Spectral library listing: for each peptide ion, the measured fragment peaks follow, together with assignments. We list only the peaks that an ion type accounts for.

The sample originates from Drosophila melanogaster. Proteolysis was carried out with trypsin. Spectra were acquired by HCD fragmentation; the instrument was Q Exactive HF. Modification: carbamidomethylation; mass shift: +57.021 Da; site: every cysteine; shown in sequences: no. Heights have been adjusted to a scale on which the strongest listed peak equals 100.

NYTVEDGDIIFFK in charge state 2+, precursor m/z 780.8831
	m/z=120.08, relInt=30, ion=F immonium
	m/z=129.10, relInt=17, ion=y_1-H2O
	m/z=130.09, relInt=8, ion=y_1-NH3
	m/z=136.08, relInt=72, ion=Y immonium
	m/z=147.11, relInt=33, ion=y_1
	m/z=173.13, relInt=39, ion=TV-CO internal
	m/z=183.11, relInt=6, ion=TV-H2O internal
	m/z=199.18, relInt=31, ion=II-CO internal
	m/z=201.12, relInt=19, ion=TV internal
	m/z=227.18, relInt=29, ion=II internal
	m/z=250.12, relInt=100, ion=a_2
	m/z=261.09, relInt=17, ion=b_2-NH3
	m/z=278.11, relInt=47, ion=b_2
	m/z=294.18, relInt=28, ion=y_2
	m/z=361.15, relInt=52, ion=b_3-H2O
	m/z=379.16, relInt=8, ion=b_3
	m/z=417.13, relInt=6, ion=EDGD internal
	m/z=441.25, relInt=44, ion=y_3
	m/z=554.33, relInt=22, ion=y_4
	m/z=839.47, relInt=17, ion=y_7
	m/z=954.49, relInt=17, ion=y_8
	m/z=1065.53, relInt=7, ion=y_9-H2O
	m/z=1083.53, relInt=31, ion=y_9
	m/z=1182.60, relInt=19, ion=y_10
	m/z=1283.65, relInt=33, ion=y_11
Assignment confidence: very strong

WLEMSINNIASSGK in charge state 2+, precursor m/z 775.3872
	m/z=159.09, relInt=44, ion=W immonium
	m/z=201.12, relInt=5, ion=SI internal
	m/z=204.13, relInt=10, ion=y_2
	m/z=272.18, relInt=100, ion=a_2
	m/z=291.16, relInt=10, ion=y_3
	m/z=300.17, relInt=35, ion=b_2
	m/z=378.20, relInt=21, ion=y_4
	m/z=429.21, relInt=34, ion=b_3
	m/z=449.24, relInt=39, ion=y_5
	m/z=562.32, relInt=6, ion=y_6
	m/z=676.36, relInt=11, ion=y_7
	m/z=790.41, relInt=32, ion=y_8
	m/z=903.49, relInt=16, ion=y_9
	m/z=972.50, relInt=5, ion=y_10-H2O
	m/z=990.52, relInt=43, ion=y_10
	m/z=1121.57, relInt=33, ion=y_11
	m/z=1232.59, relInt=6, ion=y_12-H2O
	m/z=1250.61, relInt=47, ion=y_12
	m/z=1363.68, relInt=10, ion=y_13
Assignment confidence: very strong

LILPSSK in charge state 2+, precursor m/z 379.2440
	m/z=70.07, relInt=15, ion=P immonium
	m/z=84.08, relInt=6, ion=K-NH3 immonium
	m/z=86.10, relInt=100, ion=L/I immonium
	m/z=129.10, relInt=9, ion=y_1-H2O
	m/z=130.09, relInt=6, ion=y_1-NH3
	m/z=147.11, relInt=11, ion=y_1
	m/z=183.15, relInt=4, ion=LP-CO internal
	m/z=199.18, relInt=54, ion=a_2
	m/z=201.11, relInt=5, ion=y_4-NH3²⁺
	m/z=211.14, relInt=3, ion=LP internal
	m/z=216.13, relInt=2, ion=y_2-H2O
	m/z=227.18, relInt=17, ion=b_2
	m/z=234.14, relInt=9, ion=y_2
	m/z=303.17, relInt=2, ion=y_3-H2O
	m/z=321.18, relInt=9, ion=y_3
	m/z=400.22, relInt=5, ion=y_4-H2O
	m/z=418.23, relInt=28, ion=y_4
	m/z=513.30, relInt=4, ion=y_5-H2O
	m/z=531.31, relInt=15, ion=y_5
Assignment confidence: very strong

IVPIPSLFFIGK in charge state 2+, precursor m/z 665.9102
	m/z=120.08, relInt=4, ion=F immonium
	m/z=129.10, relInt=10, ion=y_1-H2O
	m/z=147.11, relInt=3, ion=y_1
	m/z=183.15, relInt=100, ion=PI-CO internal
	m/z=185.09, relInt=4, ion=PS internal
	m/z=185.16, relInt=35, ion=a_2
	m/z=204.13, relInt=4, ion=y_2
	m/z=211.14, relInt=27, ion=PI internal
	m/z=213.16, relInt=11, ion=b_2
	m/z=280.16, relInt=4, ion=IPS-H2O internal
	m/z=298.18, relInt=3, ion=IPS internal
	m/z=310.21, relInt=3, ion=b_3
	m/z=317.22, relInt=4, ion=y_3
	m/z=445.24, relInt=4, ion=PSLF internal
	m/z=454.77, relInt=23, ion=y_8²⁺
	m/z=464.28, relInt=9, ion=y_4
	m/z=592.32, relInt=13, ion=PSLFF internal
	m/z=705.40, relInt=10, ion=PSLFFI internal
	m/z=724.43, relInt=3, ion=y_6
	m/z=811.47, relInt=9, ion=y_7
	m/z=890.51, relInt=3, ion=y_8-H2O
	m/z=908.52, relInt=84, ion=y_8
	m/z=1118.65, relInt=12, ion=y_10
Assignment confidence: very strong

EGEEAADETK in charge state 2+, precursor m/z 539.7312
	m/z=84.05, relInt=49, ion=E-H2O immonium
	m/z=84.08, relInt=14, ion=K-NH3 immonium
	m/z=102.06, relInt=100, ion=a_1
	m/z=129.10, relInt=25, ion=y_1-H2O
	m/z=130.09, relInt=14, ion=y_1-NH3
	m/z=147.11, relInt=34, ion=y_1
	m/z=159.08, relInt=7, ion=a_2
	m/z=169.06, relInt=47, ion=b_2-H2O
	m/z=187.07, relInt=24, ion=b_2
	m/z=241.08, relInt=60, ion=EE-H2O internal
	m/z=248.16, relInt=54, ion=y_2
	m/z=259.09, relInt=25, ion=EE internal
	m/z=298.10, relInt=45, ion=b_3-H2O
	m/z=316.12, relInt=16, ion=b_3
	m/z=359.19, relInt=27, ion=y_3-H2O
	m/z=377.20, relInt=19, ion=y_3
	m/z=427.15, relInt=24, ion=b_4-H2O
	m/z=492.23, relInt=49, ion=y_4
	m/z=498.19, relInt=7, ion=b_5-H2O
	m/z=563.27, relInt=100, ion=y_5
	m/z=634.31, relInt=78, ion=y_6
	m/z=745.34, relInt=20, ion=y_7-H2O
	m/z=763.35, relInt=36, ion=y_7
	m/z=949.42, relInt=6, ion=y_9
Assignment confidence: very strong